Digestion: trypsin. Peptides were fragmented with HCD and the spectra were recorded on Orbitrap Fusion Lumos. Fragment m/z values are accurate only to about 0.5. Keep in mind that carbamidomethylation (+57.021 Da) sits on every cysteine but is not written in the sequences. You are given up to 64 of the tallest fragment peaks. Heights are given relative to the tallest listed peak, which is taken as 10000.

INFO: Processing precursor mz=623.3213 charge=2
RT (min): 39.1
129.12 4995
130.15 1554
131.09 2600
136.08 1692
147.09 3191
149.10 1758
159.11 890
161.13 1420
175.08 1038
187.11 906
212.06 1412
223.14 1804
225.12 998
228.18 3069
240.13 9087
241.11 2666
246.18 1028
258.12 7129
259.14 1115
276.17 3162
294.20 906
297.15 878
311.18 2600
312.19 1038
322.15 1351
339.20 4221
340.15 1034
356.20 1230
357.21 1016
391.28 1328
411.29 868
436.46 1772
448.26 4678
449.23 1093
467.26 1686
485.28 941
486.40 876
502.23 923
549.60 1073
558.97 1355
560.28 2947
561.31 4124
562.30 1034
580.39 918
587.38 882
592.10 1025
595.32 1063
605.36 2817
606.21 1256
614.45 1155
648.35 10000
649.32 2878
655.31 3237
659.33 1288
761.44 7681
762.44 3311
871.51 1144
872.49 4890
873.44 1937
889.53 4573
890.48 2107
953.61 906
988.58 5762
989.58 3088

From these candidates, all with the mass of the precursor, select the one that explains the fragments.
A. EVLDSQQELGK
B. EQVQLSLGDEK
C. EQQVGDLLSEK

B, which is EQVQLSLGDEK.

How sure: almost certain, 99%
Fragment ions: 129.12 (y1-H2O), 147.09 (y1), 240.13 (b2-H2O), 258.12 (b2), 276.17 (y2), 339.20 (b3-H2O), 357.21 (b3), 391.28 (y3), 448.26 (y4), 449.23 (y4 isotope), 467.26 (b4-H2O), 485.28 (b4), 558.97 (y10 2+), 561.31 (y5), 562.30 (y5 isotope), 580.39 (b5-H2O), 614.45 (parent-H2O 2+), 648.35 (y6), 649.32 (y6 isotope), 761.44 (y7), 762.44 (y7 isotope), 871.51 (y8-H2O), 889.53 (y8), 890.48 (y8 isotope), 988.58 (y9), 989.58 (y9 isotope)